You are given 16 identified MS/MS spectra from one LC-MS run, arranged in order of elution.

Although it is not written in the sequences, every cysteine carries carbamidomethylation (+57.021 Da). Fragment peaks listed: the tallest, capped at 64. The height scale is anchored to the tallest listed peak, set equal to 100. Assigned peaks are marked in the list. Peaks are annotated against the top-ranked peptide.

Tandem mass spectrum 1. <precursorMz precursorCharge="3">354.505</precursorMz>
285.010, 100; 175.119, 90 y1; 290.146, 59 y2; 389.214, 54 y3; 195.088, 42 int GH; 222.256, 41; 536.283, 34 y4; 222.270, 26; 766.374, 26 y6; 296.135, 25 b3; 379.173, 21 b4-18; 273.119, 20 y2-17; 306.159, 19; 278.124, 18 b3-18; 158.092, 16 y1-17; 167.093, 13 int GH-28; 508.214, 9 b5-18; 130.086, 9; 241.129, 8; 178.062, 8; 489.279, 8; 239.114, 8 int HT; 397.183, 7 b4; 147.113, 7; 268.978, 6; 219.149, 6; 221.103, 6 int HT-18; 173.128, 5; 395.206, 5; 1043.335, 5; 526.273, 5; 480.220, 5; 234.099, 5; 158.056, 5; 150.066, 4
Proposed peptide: TGHTEFVDR (0.99)
Bond coverage: 6 of 8; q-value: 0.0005; Measured neutral mass: 1060.493 Da; Order not fixed by the main ion series: T1-H3

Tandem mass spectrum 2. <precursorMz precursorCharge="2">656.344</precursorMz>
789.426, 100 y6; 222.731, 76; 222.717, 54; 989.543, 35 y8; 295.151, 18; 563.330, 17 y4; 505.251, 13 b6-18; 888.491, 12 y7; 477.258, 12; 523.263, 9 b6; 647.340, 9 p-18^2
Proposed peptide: GAGHTVPEYKPR (0.90)
Bond coverage: 4 of 11; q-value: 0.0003; Measured neutral mass: 1310.673 Da; Order not fixed by the main ion series: G1-H4, P7-E8, Y9-R12

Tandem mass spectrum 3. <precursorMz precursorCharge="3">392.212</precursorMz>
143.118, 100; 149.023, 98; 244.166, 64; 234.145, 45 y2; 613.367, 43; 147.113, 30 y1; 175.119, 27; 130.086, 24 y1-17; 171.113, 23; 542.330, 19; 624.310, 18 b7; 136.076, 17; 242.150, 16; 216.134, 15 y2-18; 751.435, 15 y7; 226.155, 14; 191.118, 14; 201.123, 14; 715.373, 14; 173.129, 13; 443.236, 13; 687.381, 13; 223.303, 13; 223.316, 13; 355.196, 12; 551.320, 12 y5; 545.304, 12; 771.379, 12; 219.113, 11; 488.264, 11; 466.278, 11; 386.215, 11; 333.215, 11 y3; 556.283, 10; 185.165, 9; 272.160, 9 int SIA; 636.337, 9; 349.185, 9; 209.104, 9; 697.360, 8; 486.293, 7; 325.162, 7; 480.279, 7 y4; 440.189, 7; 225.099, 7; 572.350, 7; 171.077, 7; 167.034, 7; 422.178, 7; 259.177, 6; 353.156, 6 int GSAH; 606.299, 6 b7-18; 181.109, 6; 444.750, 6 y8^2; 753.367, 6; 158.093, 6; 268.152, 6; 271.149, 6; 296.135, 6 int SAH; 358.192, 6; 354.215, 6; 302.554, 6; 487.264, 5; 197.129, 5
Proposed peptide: AGSAHSIAFVSK (0.99)
Bond coverage: 7 of 11; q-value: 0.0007; Species: Cajanus cajan; Measured neutral mass: 1173.614 Da; Order not fixed by the main ion series: A1-A4, S6-I7

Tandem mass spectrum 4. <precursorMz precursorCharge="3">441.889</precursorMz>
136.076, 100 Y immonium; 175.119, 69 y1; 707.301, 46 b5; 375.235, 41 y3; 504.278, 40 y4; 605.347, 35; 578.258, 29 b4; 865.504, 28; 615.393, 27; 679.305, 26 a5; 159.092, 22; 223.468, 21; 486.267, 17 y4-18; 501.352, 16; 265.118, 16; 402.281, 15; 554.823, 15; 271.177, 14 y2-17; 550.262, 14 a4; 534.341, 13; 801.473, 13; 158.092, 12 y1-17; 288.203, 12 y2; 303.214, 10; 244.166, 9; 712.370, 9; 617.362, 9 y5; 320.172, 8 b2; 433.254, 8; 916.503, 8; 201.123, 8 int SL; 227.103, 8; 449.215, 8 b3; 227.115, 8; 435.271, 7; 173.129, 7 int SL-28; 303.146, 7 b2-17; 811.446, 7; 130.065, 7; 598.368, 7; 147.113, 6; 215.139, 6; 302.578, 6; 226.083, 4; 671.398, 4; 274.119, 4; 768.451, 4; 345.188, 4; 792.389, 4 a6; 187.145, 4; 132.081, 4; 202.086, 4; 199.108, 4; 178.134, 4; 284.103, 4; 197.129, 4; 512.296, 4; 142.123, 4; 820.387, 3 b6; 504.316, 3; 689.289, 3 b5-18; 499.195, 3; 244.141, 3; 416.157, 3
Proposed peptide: YREEELESLR (0.99)
Bond coverage: 8 of 9; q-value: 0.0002; Species: Cajanus cajan; Measured neutral mass: 1322.645 Da; Order not fixed by the main ion series: Y1-R2

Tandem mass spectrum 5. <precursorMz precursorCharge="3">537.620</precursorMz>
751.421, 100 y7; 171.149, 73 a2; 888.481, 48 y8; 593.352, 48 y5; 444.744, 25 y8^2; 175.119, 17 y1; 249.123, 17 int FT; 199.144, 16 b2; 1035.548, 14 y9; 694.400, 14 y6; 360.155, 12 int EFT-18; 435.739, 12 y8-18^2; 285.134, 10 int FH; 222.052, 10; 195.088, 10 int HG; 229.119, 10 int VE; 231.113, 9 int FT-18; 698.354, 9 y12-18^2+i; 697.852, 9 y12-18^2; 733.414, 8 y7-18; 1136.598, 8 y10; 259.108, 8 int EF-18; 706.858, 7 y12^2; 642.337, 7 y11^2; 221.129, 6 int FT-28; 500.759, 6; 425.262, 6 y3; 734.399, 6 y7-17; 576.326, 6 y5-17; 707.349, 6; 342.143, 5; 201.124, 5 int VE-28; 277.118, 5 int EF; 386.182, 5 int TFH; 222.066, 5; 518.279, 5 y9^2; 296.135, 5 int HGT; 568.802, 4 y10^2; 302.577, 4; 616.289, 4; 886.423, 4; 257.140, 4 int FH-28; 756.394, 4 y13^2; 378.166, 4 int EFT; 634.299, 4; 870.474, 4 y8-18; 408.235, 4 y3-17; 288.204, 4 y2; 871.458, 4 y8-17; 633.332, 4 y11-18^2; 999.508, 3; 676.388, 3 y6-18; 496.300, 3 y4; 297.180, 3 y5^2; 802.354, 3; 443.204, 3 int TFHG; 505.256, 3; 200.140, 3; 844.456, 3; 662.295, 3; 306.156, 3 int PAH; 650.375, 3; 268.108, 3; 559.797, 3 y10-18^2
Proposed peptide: VVEFTFHGTPAHLR (0.99)
Bond coverage: 13 of 13; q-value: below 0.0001; Species: Cajanus cajan; Measured neutral mass: 1609.838 Da; Order not fixed by the main ion series: none

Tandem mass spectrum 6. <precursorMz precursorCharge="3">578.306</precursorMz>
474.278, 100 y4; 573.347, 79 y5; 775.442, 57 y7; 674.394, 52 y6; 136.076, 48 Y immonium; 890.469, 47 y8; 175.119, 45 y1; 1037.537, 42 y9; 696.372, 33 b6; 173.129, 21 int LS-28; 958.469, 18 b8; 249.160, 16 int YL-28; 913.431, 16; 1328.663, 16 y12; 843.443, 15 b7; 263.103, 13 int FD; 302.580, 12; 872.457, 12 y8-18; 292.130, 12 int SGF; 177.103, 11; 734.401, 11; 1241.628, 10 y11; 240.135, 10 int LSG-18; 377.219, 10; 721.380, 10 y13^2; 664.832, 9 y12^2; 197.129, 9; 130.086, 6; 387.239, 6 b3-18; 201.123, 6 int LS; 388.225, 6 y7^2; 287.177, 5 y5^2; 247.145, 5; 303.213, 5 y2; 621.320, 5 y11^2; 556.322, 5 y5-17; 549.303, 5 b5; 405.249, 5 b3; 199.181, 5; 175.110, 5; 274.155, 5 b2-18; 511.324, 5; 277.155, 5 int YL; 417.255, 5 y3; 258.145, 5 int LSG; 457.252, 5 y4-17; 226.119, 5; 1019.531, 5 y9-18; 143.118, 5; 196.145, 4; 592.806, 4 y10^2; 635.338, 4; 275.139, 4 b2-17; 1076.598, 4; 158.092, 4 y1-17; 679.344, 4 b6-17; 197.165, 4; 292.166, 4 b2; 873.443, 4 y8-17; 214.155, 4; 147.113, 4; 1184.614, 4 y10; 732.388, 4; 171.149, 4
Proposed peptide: KYLSGFFDTTVGNKR (0.99)
Bond coverage: 13 of 14; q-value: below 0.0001; Measured neutral mass: 1731.896 Da; Order not fixed by the main ion series: K1-Y2

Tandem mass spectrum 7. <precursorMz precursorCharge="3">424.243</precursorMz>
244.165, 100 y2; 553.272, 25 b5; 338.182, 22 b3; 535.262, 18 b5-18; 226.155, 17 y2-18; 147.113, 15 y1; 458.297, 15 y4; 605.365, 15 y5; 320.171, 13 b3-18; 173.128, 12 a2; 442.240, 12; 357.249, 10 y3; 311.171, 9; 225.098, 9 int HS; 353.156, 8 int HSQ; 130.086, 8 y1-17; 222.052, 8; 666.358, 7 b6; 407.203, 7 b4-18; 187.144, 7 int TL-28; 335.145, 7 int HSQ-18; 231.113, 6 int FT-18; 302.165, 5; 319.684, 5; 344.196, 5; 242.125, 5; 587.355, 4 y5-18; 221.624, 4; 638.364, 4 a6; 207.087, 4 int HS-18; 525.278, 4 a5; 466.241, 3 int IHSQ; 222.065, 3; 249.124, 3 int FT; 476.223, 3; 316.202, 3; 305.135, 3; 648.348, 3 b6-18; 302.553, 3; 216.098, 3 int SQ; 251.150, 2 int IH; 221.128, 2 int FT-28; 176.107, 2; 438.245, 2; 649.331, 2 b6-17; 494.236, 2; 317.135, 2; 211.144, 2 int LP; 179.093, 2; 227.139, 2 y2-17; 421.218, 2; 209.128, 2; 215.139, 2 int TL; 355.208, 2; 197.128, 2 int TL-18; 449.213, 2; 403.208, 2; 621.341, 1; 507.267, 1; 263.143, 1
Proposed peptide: SIHSQIFTLPK (0.98)
Bond coverage: 7 of 10; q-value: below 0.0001; Species: Cajanus cajan; Measured neutral mass: 1269.707 Da; Order not fixed by the main ion series: S1-H3, S4-Q5

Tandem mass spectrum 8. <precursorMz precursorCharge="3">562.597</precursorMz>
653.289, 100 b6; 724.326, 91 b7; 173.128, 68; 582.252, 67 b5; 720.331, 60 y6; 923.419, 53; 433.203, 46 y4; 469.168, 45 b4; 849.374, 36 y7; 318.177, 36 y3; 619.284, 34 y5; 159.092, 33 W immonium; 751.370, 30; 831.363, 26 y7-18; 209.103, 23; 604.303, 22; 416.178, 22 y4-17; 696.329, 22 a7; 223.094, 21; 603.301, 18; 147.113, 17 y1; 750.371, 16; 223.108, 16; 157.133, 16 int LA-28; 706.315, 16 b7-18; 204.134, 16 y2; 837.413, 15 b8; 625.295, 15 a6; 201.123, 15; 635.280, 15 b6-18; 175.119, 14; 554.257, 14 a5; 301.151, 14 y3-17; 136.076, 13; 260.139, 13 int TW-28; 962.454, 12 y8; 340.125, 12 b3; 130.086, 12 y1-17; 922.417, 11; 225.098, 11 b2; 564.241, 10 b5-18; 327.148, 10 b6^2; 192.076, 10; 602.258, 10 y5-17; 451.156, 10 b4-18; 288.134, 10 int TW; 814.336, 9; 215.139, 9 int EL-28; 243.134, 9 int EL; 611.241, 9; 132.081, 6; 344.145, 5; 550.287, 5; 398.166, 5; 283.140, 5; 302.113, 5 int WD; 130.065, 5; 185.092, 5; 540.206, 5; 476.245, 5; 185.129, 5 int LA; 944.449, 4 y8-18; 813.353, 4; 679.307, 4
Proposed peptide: HSDELAALETWDNGK (0.99)
Bond coverage: 13 of 14; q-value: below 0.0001; Species: Cajanus cajan; Measured neutral mass: 1684.769 Da; Order not fixed by the main ion series: H1-S2

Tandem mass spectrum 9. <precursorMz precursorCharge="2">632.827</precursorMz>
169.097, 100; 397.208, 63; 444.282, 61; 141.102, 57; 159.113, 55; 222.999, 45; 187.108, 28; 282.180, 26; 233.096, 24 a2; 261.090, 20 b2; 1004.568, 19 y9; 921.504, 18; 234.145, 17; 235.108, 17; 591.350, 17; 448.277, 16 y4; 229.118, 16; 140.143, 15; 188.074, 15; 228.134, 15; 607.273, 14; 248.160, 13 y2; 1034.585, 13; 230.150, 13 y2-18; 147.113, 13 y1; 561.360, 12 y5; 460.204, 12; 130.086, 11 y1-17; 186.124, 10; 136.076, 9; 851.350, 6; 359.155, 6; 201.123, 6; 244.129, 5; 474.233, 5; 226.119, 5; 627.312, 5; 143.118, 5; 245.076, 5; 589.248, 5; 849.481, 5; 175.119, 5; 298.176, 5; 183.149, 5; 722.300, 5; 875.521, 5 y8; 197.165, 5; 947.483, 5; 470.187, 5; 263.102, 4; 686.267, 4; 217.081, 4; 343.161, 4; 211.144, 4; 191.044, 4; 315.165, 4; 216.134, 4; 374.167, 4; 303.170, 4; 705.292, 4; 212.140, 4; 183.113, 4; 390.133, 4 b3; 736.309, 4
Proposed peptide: MEESNLLSLTK (0.99)
Bond coverage: 6 of 10; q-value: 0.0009; Species: Cajanus cajan; Measured neutral mass: 1263.639 Da; Order not fixed by the main ion series: M1-E2, S4-L6, S8-L9

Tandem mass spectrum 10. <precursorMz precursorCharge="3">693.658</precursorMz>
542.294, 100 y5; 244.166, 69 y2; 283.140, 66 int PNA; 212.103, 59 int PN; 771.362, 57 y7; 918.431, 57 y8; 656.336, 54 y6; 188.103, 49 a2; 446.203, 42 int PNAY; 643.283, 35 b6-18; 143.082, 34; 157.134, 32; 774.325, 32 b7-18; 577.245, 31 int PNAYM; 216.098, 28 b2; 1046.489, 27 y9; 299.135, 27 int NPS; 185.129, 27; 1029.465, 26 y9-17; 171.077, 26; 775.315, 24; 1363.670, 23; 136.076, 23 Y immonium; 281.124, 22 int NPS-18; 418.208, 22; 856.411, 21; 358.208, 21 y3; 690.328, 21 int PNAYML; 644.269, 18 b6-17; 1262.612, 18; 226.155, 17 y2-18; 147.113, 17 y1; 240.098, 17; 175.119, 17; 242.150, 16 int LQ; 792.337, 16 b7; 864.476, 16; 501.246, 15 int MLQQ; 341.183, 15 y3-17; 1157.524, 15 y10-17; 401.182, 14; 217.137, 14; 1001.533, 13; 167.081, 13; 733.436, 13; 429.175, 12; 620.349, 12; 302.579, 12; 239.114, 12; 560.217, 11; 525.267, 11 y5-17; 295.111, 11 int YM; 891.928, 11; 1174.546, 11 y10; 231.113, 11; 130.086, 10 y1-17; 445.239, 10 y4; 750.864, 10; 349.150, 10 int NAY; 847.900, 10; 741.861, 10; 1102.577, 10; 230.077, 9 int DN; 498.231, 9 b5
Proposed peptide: NTPNAYMLQQFDNPSNPK (0.99)
Bond coverage: 13 of 17; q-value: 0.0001; Species: Cajanus cajan; Measured neutral mass: 2077.952 Da; Order not fixed by the main ion series: N1-T2, P3-A5, Y6-M7
Likely co-fragmented peptide: AIIAPNHTCTHMLNFALR/3 at m/z 694.03, with 175.119 y1; 185.129 b2; 620.349 y5; 733.436 y6; 864.476 y7; 1001.533 y8; 1102.577 y9; 1262.612 y10

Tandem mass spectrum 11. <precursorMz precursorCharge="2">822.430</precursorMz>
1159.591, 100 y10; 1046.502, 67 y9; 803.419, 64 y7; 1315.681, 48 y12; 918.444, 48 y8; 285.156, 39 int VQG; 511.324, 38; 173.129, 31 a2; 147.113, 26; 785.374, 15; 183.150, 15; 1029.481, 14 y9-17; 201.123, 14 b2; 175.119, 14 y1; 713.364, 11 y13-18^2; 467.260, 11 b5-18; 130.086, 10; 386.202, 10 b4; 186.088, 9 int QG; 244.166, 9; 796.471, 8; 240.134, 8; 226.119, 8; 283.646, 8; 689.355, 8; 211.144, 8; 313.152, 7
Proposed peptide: TVQGVIQDGCNALLR (0.99)
Bond coverage: 8 of 14; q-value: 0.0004; Species: Cajanus cajan; Measured neutral mass: 1642.845 Da; Order not fixed by the main ion series: T1-V2, G9-L14

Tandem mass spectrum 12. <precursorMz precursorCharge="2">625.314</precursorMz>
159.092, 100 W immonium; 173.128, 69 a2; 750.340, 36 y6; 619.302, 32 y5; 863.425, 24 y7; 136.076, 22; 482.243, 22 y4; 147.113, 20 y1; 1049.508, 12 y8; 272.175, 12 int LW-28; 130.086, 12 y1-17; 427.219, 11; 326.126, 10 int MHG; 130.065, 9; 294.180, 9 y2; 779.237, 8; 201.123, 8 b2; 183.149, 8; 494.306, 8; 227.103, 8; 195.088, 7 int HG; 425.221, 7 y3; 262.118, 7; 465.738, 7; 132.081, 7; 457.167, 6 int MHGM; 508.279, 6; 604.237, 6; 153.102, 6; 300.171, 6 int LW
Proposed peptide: SLWLMHGMFK (0.99)
Bond coverage: 8 of 9; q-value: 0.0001; Species: Cajanus cajan; Measured neutral mass: 1248.613 Da; Order not fixed by the main ion series: S1-L2

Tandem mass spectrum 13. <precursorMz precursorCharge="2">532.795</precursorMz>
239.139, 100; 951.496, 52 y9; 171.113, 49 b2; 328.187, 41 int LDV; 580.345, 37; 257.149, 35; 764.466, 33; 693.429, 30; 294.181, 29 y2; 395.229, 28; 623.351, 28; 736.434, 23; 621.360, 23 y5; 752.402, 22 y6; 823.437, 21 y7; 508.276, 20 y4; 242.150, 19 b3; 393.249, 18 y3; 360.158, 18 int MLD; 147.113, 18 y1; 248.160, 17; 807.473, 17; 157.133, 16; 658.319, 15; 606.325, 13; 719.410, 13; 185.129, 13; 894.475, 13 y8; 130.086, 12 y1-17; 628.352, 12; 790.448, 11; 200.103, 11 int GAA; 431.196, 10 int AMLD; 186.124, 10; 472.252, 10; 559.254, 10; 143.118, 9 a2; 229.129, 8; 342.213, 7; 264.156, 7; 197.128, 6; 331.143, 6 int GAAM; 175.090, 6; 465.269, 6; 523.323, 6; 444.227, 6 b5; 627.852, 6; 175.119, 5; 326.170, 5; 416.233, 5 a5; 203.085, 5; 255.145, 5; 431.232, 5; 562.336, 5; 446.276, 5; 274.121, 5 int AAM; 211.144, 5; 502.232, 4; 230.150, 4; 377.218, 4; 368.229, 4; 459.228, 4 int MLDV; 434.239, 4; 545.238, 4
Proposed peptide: IGAAMLDVFK (0.99)
Bond coverage: 9 of 9; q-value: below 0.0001; Species: Cajanus cajan; Measured neutral mass: 1063.575 Da; Order not fixed by the main ion series: none

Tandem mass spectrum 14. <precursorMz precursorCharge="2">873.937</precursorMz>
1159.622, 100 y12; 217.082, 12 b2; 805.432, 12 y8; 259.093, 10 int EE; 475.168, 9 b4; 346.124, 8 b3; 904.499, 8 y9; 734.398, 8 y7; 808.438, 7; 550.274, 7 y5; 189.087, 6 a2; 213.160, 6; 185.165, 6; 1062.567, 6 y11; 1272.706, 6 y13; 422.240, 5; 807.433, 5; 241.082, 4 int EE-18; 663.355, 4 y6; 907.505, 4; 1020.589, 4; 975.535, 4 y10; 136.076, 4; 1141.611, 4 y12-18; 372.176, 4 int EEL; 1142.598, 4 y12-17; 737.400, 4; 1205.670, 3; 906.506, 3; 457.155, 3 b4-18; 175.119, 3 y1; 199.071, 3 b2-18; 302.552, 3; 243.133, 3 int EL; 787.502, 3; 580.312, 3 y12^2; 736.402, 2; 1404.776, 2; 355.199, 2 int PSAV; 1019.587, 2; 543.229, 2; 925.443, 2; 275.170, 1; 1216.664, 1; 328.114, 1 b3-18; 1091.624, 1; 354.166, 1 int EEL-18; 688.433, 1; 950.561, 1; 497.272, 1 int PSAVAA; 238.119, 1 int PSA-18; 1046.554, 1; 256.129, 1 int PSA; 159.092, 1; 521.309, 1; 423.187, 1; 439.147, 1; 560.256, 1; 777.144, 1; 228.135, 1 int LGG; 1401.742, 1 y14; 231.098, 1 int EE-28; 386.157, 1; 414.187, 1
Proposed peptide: SEEELPSAVAALGGFNR (0.99)
Bond coverage: 12 of 16; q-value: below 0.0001; Species: Cajanus cajan; Measured neutral mass: 1745.859 Da; Order not fixed by the main ion series: S1-E2, G13-N16
Likely co-fragmented peptide: VIEAGANALVAGSAVFGAK/2 at m/z 872.98, with 213.160 b2; 275.170 y3; 422.240 y4; 521.309 y5; 736.402 y8; 807.433 y9; 906.506 y10; 1019.587 y11

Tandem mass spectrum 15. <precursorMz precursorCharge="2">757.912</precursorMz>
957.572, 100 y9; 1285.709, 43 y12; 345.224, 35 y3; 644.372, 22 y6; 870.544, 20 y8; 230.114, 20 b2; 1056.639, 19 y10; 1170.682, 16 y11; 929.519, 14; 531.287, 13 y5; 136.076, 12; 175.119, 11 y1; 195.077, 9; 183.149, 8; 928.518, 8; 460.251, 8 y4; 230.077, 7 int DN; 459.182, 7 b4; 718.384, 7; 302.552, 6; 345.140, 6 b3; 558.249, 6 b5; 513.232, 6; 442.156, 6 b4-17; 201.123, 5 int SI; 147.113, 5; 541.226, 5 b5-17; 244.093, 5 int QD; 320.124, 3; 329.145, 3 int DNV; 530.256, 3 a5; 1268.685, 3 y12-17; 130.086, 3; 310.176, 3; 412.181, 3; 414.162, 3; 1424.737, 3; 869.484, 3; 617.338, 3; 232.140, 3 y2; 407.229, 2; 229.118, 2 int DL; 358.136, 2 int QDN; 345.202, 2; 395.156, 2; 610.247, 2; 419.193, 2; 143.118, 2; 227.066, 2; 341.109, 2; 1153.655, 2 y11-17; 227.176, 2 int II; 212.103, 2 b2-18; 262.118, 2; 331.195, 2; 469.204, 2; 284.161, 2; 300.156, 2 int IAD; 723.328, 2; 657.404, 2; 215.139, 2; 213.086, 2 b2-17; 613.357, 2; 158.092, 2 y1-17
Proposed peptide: TQDNVSIIIADLGR (0.99)
Bond coverage: 11 of 13; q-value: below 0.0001; Species: Cajanus cajan; Measured neutral mass: 1513.809 Da; Order not fixed by the main ion series: T1-Q2

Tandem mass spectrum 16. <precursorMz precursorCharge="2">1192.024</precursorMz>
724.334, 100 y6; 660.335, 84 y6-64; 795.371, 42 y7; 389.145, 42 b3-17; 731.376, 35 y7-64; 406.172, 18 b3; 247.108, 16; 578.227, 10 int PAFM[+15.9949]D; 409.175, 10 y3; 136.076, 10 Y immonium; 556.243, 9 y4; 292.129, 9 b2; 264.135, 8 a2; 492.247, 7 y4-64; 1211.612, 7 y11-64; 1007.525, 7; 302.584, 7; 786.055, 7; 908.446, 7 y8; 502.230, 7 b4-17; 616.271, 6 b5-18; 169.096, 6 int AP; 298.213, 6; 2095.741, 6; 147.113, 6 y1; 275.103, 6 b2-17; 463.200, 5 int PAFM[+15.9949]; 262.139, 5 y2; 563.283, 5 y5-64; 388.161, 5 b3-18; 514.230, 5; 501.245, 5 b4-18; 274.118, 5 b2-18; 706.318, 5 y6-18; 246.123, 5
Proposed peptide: QYNLDNNMDGFYIAPAFM[+15.9949]DK (0.90)
Bond coverage: 9 of 19; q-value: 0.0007; Species: Cajanus cajan; Measured neutral mass: 2382.033 Da; Order not fixed by the main ion series: Q1-Y2, L4-Y12, P15-A16

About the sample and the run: Species of origin: Cajanus cajan. Experimental condition: material: leaf. The digestion used trypsin. Mass spectrometer: Q Exactive HF.